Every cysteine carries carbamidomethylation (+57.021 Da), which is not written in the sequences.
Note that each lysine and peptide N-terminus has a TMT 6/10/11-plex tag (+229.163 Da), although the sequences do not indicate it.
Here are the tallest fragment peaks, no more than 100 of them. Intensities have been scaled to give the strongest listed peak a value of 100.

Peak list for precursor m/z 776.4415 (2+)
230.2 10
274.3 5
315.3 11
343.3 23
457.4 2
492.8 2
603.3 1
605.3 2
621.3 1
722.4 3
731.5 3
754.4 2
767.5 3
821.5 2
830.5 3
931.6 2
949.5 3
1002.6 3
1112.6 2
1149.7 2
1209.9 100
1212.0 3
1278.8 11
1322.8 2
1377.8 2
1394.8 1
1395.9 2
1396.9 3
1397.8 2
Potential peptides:
  IPYQVTAFEVR, firm
PTMs: only the fixed ones; Elemental formula: C70[13C]4H115N16[15N]O19; Monoisotopic mass: 1550.8660 Da; Precursor mass error: +1.6 ppm; Share of listed intensity explained: 83%; Bonds covered: 8 of 10; Species: Paratrimastix pyriformis; Measured neutral mass: 1550.868 Da
Matched peaks: 274.3 -> y2, 722.4 -> y6, 821.5 -> y7, 949.5 -> y8, 1209.9 -> y10, 343.3 -> b1, 731.5 -> b4, 830.5 -> b5, 1002.6 -> b7, 1149.7 -> b8, 1278.8 -> b9, 1377.8 -> b10, 315.3 -> a1, 767.5 -> p-H2O 2+

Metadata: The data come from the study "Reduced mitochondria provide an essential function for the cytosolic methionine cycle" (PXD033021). Species of origin: Paratrimastix pyriformis. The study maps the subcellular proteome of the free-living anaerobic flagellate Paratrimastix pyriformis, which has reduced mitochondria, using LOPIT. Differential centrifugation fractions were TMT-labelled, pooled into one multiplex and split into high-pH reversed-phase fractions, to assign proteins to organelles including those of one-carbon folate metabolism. The sample: material: cells; tmt channels: differential centrifugation subcellular fractions (LOPIT). enzyme=trypsin. MS2 spectra: CID, acquired on Orbitrap Fusion. Expect fragment mass errors of up to 0.5 m/z.